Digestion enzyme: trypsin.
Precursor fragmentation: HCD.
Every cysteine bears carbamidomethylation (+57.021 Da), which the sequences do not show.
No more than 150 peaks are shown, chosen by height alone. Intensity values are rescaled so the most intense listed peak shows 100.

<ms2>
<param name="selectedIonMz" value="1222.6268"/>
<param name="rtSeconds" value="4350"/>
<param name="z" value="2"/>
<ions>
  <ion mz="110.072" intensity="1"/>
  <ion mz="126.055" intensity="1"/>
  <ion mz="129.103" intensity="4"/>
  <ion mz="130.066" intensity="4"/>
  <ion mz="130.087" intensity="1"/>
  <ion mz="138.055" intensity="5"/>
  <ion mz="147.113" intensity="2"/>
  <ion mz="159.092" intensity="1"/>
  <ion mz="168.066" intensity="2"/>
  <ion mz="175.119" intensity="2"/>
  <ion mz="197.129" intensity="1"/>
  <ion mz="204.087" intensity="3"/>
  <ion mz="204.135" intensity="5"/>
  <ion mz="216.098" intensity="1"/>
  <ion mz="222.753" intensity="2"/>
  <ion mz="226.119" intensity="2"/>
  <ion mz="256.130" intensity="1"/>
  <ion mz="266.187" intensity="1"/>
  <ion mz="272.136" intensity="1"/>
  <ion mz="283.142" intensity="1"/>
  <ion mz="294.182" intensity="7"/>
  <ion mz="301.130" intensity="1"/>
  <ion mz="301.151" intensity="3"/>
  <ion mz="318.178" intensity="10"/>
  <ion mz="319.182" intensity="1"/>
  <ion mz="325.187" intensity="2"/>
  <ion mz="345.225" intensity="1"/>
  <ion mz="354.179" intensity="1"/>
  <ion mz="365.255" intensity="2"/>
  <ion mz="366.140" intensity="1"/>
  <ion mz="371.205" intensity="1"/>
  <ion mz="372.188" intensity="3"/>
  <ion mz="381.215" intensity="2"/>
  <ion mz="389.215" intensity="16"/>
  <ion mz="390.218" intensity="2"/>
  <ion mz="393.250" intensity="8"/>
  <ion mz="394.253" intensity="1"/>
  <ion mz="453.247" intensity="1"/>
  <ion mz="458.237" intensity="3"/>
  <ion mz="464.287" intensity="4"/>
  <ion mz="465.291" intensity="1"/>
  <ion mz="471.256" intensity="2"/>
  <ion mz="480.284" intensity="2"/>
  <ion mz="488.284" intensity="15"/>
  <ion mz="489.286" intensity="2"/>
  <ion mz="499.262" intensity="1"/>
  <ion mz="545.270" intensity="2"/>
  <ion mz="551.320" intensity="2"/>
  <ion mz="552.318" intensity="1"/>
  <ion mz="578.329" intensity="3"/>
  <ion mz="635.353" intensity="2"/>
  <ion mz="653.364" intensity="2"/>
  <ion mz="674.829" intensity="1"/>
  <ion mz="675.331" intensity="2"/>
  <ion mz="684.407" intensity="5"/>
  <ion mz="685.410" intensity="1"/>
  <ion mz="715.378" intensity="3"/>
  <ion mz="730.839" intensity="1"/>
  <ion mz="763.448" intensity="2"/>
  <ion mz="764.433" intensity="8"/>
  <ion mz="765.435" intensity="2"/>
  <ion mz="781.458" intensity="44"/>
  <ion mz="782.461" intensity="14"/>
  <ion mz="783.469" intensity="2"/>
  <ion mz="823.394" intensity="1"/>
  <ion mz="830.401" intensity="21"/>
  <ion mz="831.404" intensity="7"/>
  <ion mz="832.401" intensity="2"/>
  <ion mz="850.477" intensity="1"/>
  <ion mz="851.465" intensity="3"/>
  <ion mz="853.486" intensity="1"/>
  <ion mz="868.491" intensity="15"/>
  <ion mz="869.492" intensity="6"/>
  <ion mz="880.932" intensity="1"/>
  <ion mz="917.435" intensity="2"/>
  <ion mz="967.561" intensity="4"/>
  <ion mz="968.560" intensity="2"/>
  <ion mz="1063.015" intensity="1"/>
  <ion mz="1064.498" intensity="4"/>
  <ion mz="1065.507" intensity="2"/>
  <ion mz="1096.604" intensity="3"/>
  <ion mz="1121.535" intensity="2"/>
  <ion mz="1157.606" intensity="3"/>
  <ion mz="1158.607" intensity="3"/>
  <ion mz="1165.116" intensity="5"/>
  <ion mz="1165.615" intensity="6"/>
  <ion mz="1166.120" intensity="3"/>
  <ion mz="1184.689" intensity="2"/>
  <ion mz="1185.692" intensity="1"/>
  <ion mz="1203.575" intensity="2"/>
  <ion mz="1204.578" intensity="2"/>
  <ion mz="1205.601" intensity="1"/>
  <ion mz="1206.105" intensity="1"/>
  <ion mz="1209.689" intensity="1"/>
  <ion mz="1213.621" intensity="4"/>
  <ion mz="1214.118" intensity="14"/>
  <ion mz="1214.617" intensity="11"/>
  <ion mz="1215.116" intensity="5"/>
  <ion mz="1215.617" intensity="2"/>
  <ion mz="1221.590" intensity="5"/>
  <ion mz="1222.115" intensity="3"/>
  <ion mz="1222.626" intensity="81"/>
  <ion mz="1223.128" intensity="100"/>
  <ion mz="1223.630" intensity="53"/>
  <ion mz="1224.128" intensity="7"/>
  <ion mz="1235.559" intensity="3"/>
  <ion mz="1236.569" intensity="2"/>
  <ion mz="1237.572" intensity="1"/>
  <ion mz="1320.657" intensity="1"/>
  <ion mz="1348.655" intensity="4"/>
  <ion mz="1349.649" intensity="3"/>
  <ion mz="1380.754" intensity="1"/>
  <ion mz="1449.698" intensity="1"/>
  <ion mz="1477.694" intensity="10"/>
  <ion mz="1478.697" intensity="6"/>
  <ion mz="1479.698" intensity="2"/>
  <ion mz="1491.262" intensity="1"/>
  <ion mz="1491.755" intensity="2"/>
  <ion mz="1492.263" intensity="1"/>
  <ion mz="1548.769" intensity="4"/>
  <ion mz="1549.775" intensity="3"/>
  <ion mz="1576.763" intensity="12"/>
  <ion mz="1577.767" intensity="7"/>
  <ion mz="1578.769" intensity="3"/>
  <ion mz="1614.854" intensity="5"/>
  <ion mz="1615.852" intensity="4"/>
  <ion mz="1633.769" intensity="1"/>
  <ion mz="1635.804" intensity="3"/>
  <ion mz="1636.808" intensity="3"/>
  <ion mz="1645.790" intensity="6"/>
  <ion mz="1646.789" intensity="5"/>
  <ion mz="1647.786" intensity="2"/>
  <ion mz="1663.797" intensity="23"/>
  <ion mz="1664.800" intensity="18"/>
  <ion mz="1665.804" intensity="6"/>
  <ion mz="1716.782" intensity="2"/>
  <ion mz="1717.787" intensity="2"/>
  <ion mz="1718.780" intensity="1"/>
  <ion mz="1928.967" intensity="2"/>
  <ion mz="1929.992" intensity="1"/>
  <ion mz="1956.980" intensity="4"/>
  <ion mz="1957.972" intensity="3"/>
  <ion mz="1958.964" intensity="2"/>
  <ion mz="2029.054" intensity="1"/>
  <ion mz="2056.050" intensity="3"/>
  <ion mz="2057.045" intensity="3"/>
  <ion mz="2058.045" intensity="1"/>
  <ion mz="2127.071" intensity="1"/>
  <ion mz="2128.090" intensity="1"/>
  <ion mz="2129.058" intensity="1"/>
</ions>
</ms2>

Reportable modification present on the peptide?
No, there is none to report.

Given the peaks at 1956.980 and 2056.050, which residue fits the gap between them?
Observed difference: 99.070. Matching residue: valine (V). Residue mass: 99.068.

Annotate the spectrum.
y1 at 147.113; y2 at 204.135; y3 at 318.178; y4 at 389.215; y5 at 488.284; y7 at 684.407; y8 at 781.458; y9 at 868.491; y10 at 967.561; y11 at 1096.604; y12 at 1209.689; y14 at 1380.754; y16 at 1614.854; y23++ at 1165.116; b2 at 272.136; b4 at 458.237; b5 at 545.270; b7 at 715.378; b8 at 830.401; b9 at 917.435; b10 at 1064.498; b11 at 1121.535; b12 at 1235.559; b13 at 1348.655; b13++ at 674.829; b14 at 1477.694; b15 at 1576.763; b16 at 1663.797; b17++ at 880.932; b19 at 1956.980; b20 at 2056.050; b21 at 2127.071; y1-H2O at 129.103; y1-NH3 at 130.087; y3-NH3 at 301.151; y4-H2O at 371.205; y4-NH3 at 372.188; y5-NH3 at 471.256; y8-NH3 at 764.433; y9-H2O at 850.477; y9-NH3 at 851.465; y13-H2O++ at 653.364; b14-NH3++ at 730.839; b16-H2O at 1645.790; b16-H2O++ at 823.394; a13 at 1320.657; a14 at 1449.698; a15 at 1548.769; a16 at 1635.804; a19 at 1928.967; precursor-H2O++ at 1213.621; precursor-NH3++ at 1214.118; precursor++ at 1222.626; int(PV) at 197.129; int(PPV) at 294.182; int(VSPP) at 381.215; int(PPVV) at 393.250; int(PPVVA) at 464.287; int(PPVVAN) at 578.329; y3 M+1 at 319.182; y4 M+1 at 390.218; int(PPVV) M+1 at 394.253; int(PPVVA) M+1 at 465.291; y5 M+1 at 489.286; b13++ M+1 at 675.331; y7 M+1 at 685.410; y8-NH3 M+1 at 765.435; y8 M+1 at 782.461; y8 M+2 at 783.469; b8 M+1 at 831.404; b8 M+2 at 832.401; y9 M+1 at 869.492; y10 M+1 at 968.560; b10 M+1 at 1065.507; y23++ M+1 at 1165.615; y23++ M+2 at 1166.120; precursor-NH3++ M+1 at 1214.617; precursor-NH3++ M+2 at 1215.116; precursor-NH3++ M+3 at 1215.617; precursor++ M+1 at 1223.128; precursor++ M+2 at 1223.630; precursor++ M+3 at 1224.128; b12 M+1 at 1236.569; b12 M+2 at 1237.572; b13 M+1 at 1349.649; b14 M+1 at 1478.697; b14 M+2 at 1479.698; a15 M+1 at 1549.775; b15 M+1 at 1577.767; b15 M+2 at 1578.769; y16 M+1 at 1615.852; a16 M+1 at 1636.808; b16-H2O M+1 at 1646.789; b16-H2O M+2 at 1647.786; b16 M+1 at 1664.800; b16 M+2 at 1665.804; b19 M+1 at 1957.972; b19 M+2 at 1958.964; b20 M+1 at 2057.045; b20 M+2 at 2058.045; b21 M+1 at 2128.090

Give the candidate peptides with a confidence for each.
DRSVSGLDSFGNLEVSPPVVANGK (confidence 99%)

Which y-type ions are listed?
y1, y2, y3, y4, y5, y7, y8, y9, y10, y11, y12, y14, y16 and y23.